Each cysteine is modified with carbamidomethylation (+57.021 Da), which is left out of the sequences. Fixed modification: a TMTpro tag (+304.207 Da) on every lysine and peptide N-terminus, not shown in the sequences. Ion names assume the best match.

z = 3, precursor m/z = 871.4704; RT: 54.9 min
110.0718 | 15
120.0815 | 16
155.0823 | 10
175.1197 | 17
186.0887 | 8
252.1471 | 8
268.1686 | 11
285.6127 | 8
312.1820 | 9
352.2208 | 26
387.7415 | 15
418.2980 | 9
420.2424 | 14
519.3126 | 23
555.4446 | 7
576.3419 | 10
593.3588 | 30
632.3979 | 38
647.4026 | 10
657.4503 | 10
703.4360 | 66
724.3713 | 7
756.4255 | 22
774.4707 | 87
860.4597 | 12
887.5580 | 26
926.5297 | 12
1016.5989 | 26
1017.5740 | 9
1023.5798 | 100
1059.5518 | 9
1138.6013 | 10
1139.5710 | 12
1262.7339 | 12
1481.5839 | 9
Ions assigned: 110.0718 [H immonium]; 155.0823 [int. PG]; 175.1197 [y1+]; 186.0887 [int. AN]; 268.1686 [int. PGL]; 312.1820 [y2+]; 420.2424 [b1+]; 519.3126 [b2+]; 593.3588 [y5+]; 632.3979 [b3+]; 703.4360 [b4+]; 756.4255 [y6+]; 774.4707 [b5+]; 887.5580 [b6+]; 926.5297 [y8+]; 1016.5989 [b7+]; 1023.5798 [y9+]; 1138.6013 [y10+]
Matches:
* DVLAALECANIDPGLYPAIHR	0.99
Modifications: only the fixed ones
Cleavages seen: 14 of 20
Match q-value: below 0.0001
Order not shown by the fragments: C8-I11, G14-L15, P17-I19

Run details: The sample under study is from Mus musculus. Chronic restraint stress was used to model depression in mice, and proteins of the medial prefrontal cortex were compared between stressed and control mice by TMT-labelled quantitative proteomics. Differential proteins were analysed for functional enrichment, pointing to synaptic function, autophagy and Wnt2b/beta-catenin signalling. The digest was prepared with trypsin. Instrument of acquisition: Orbitrap Fusion Lumos.